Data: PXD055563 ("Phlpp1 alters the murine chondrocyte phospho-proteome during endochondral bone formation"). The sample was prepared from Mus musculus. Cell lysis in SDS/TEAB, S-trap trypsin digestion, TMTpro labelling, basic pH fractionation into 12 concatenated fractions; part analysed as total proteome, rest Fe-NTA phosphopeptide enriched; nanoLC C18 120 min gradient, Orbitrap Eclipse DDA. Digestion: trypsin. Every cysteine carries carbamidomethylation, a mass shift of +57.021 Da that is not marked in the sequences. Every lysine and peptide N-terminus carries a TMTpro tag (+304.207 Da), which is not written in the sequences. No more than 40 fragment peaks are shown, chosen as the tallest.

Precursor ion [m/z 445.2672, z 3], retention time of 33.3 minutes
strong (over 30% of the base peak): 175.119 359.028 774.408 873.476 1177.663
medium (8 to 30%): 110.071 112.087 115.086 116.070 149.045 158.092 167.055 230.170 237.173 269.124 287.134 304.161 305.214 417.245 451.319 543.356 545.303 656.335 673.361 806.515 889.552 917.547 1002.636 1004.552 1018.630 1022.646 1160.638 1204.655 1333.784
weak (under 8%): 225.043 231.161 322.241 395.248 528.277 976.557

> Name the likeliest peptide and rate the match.
1) RVTQQLER, probability 99%

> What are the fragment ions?
y1 (175.119), y6 (774.408), y7 (873.476), b5 (917.547), y5 (673.361), intact tag (305.214), y4 (545.303), y5-NH3 (656.335), y1-NH3 (158.092), y3 (417.245), a5 (889.552), b2-NH3 (543.356), p (1333.784), imm(R-NH3) (112.087), y2 (304.161), y2-NH3 (287.134), b4^2 (395.248), b1^2 (231.161), y4-NH3 (528.277)

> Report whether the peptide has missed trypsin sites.
1 altogether: after R1.

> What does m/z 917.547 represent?
Peak m/z 917.547 -> b5: the first 5 residues (RVTQQ), charge 1+.

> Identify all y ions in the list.
y1, y2, y3, y4, y5, y6 and y7.